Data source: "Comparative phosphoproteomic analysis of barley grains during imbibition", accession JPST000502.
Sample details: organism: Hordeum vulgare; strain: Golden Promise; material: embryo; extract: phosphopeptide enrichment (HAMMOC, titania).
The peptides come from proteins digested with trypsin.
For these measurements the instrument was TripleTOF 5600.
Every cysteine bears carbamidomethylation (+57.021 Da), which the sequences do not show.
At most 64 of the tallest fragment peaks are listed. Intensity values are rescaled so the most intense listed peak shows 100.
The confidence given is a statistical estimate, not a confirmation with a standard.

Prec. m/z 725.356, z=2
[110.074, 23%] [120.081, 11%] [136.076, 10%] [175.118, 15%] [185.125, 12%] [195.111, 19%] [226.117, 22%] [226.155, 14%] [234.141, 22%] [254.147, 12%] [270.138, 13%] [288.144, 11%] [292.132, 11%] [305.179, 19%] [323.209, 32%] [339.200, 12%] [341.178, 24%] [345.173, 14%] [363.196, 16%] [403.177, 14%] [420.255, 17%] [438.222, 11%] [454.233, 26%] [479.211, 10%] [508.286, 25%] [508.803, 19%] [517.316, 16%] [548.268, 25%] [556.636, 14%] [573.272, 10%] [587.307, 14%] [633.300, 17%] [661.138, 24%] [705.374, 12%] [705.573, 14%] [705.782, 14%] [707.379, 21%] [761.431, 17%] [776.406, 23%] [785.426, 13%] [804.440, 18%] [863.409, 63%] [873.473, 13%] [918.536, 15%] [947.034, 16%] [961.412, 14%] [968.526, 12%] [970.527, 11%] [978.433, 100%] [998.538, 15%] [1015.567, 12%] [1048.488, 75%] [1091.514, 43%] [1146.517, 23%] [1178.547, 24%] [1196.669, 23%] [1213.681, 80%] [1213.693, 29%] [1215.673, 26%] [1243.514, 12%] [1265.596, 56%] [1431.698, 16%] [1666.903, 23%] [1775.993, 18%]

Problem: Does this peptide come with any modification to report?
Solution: No, none to report.

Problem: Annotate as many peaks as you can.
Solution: 234.141 y2; 305.179 y3; 548.268 y5; 863.409 y8; 978.433 y9; 1091.514 y10; 1178.547 y11; 1265.596 y12; 633.300 y12 2+; 185.125 b2; 587.307 b6; 961.412 y9-NH3; 254.147 b3-H2O; 341.178 b4-H2O

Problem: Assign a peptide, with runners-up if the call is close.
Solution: {"LASSIDSDINEASK": "99%"}

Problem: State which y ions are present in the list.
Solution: y2, y3, y5, y8, y9, y10, y11 and y12.